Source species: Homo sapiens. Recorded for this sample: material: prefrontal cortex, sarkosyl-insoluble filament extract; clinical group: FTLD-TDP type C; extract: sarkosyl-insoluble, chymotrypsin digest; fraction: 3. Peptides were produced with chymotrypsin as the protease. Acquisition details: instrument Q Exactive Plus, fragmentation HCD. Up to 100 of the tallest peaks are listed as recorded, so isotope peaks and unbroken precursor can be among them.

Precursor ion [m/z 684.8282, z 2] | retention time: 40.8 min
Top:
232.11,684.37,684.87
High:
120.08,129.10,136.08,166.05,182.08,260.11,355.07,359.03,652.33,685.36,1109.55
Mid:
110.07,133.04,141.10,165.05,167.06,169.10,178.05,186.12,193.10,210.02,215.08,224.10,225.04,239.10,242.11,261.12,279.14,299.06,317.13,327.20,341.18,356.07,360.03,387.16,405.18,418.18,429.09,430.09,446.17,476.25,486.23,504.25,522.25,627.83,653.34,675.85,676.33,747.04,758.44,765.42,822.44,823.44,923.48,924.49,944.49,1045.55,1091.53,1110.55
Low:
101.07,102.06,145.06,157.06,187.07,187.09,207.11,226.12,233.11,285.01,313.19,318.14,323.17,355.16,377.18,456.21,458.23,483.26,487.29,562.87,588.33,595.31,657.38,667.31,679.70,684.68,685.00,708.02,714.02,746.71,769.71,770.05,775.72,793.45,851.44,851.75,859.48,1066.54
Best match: C[Carbamidomethyl]VGETGIGKSTLM[Oxidation]
Conf.: weak
Alternative assignments: C[Carbamidomethyl]VGETGLGKSTLM[Oxidation] (weak)
Mass alone cannot separate the I and L versions.
Neutral mass: 1367.642 Da
Peak labels, assuming the first: 166.05 is y1 | 279.14 is y2 | 595.31 is y5 | 652.33 is y6 | 765.42 is y7 | 822.44 is y8 | 923.48 is y9 | 1109.55 is y11 | 260.11 is b2 | 317.13 is b3 | 446.17 is b4 | 261.12 is y2-H2O | 588.33 is y6-CH4SO | 758.44 is y8-CH4SO | 859.48 is y9-CH4SO | 1045.55 is y11-CH4SO | 486.23 is b10-H2O++ | 133.04 is a1 | 232.11 is a2 | 418.18 is a4 | 102.06 is imm E | 233.11 is a2 M+1 | 653.34 is y6 M+1 | 823.44 is y8 M+1 | 924.49 is y9 M+1 | 1110.55 is y11 M+1